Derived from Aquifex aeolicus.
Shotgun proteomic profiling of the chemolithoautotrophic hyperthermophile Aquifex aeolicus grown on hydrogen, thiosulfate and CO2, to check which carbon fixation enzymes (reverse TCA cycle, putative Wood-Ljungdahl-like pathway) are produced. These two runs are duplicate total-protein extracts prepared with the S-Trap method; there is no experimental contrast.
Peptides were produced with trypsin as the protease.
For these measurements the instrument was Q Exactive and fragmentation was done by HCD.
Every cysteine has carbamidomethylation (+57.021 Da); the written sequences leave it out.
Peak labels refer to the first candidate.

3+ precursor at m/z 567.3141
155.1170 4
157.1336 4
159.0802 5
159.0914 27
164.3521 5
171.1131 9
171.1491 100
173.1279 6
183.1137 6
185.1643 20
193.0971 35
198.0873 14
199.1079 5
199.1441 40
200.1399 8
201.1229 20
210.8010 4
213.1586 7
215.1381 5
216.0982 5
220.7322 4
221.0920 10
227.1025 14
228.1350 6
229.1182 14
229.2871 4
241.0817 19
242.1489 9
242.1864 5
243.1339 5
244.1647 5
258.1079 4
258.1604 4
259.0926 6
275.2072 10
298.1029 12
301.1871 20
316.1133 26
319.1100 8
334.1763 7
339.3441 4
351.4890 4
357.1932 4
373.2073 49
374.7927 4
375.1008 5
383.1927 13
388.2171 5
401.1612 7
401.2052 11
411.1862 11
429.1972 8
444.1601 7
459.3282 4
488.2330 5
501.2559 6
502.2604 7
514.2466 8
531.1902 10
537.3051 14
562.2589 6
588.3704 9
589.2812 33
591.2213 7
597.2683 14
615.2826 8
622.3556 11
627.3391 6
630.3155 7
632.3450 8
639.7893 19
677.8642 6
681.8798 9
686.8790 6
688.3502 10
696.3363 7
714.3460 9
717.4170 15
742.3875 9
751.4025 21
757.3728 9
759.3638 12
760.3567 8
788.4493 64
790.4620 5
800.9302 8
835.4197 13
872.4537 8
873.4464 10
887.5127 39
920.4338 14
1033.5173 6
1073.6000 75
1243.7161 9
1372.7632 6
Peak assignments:
275.2072 y2
459.3282 y4
588.3704 y5
717.4170 y6
788.4493 y7
887.5127 y8
1073.6000 y9
537.3051 y9 2+
1243.7161 y11
622.3556 y11 2+
1372.7632 y12
686.8790 y12 2+
751.4025 y13 2+
800.9302 y14 2+
199.1441 b2
514.2466 b5
627.3391 b6
677.8642 y12-H2O 2+
742.3875 y13-H2O 2+
171.1491 a2
171.1131 internal GI
201.1229 internal VE-CO
229.1182 internal VE
241.0817 internal EE-H2O
242.1864 internal LK
259.0926 internal EE
298.1029 internal EEG-H2O
316.1133 internal EEG
357.1932 internal GIW
429.1972 internal EEGI
159.0914 W immonium
ID: VVEEGIWVAEEALKK (near certain, 99%)
Elemental formula: C78H126N18O24
Mass error: +0.7 ppm
Explained intensity: 50%
Cleavages seen: 12 of 14
Measured neutral mass: 1698.920 Da